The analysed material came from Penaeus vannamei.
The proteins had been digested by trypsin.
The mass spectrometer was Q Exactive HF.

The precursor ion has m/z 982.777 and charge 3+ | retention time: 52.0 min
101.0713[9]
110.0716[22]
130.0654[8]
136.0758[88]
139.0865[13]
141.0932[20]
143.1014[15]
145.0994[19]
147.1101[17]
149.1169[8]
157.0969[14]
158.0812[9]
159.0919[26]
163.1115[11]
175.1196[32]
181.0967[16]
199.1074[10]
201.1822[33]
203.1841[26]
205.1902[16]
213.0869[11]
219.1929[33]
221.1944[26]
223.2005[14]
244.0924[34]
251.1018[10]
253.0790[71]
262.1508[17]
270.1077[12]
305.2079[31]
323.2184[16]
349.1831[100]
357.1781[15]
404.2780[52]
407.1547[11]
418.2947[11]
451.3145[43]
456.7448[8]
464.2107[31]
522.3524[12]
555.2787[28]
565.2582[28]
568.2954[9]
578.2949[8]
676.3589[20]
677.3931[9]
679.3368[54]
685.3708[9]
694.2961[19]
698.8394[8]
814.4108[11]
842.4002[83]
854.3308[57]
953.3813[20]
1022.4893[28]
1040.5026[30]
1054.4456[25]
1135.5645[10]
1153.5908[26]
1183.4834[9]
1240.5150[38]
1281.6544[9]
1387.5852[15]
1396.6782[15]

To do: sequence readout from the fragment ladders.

Converting the precursor at m/z 982.777 (3+) to neutral mass gives 2945.309 Da.

y-ion ladder, read starting at the C-terminus, from H2O plus a proton (19.018):
y1 175.1196: +156.1018 = R
y2 262.1508: +87.0312 = S
y3 349.1831: +87.0323 = S
y4 464.2107: +115.0276 = a gap consistent with D
y5 565.2582: +101.0475 = T
y6 694.2961: +129.0379 = E
y7 854.3308: +160.0347 = C(+57.02)
y8 953.3813: +99.0505 = V
y9 1054.4456: +101.0643 = T
y10 1183.4834: +129.0378 = E
y11 1240.5150: +57.0316 = G
y12 1387.5852: +147.0702 = F
From the last y ion to the whole peptide (MH+): 1558.73 = a stretch that the mass alone does not identify

The b series is read from the N-terminus and starts from a proton (1.007):
b1 404.2780: +403.2707 = V with the terminal +304.21
b3 679.3368: +275.0588 = possibly C(+57.02) + D (order not shown)
b4 842.4002: +163.0634 = Y
b6 1040.5026: +198.1024 = possibly P + T (order not shown)
b7 1153.5908: +113.0882 = L/I
b8 1281.6544: +128.0636 = Q
b9 1396.6782: +115.0238 = D

Given the precursor mass, the b ion at 1396.6782 and the y ion at 1387.5852 break bonds that are 163.06 apart: Y

Putting the steps together: (itraq8)-V[275.0588 Da]Y[198.1024 Da]LQDYFGETVC(cam)ET[115.0276 Da]SSR. This is not a full sequence. L = Leu or Ile.

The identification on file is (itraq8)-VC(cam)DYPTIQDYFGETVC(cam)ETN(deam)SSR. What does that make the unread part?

The gap of 275.0588 is C(cam)D, calculated 275.058.
The gap of 198.1024 is PT, calculated 198.100.
The gap of 115.0276 is N(deam), calculated 115.027.
Total: 2945.300 Da calculated, 2945.309 Da from the precursor.

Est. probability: 0.99
Assignments:
101.0713  immonium Q
136.0758  immonium Y
175.1196  y1
181.0967  internal PT-18
199.1074  internal PT
244.0924  internal QD
262.1508  y2
349.1831  y3
357.1781  internal IQD
404.2780  b1
407.1547  internal QDY
464.2107  y4
555.2787  internal PTIQD
565.2582  y5
679.3368  b3
694.2961  y6
814.4108  a4
842.4002  b4
854.3308  y7
953.3813  y8
1022.4893  b6-18
1040.5026  b6
1054.4456  y9
1135.5645  b7-18
1153.5908  b7
1183.4834  y10
1240.5150  y11
1281.6544  b8
1387.5852  y12
1396.6782  b9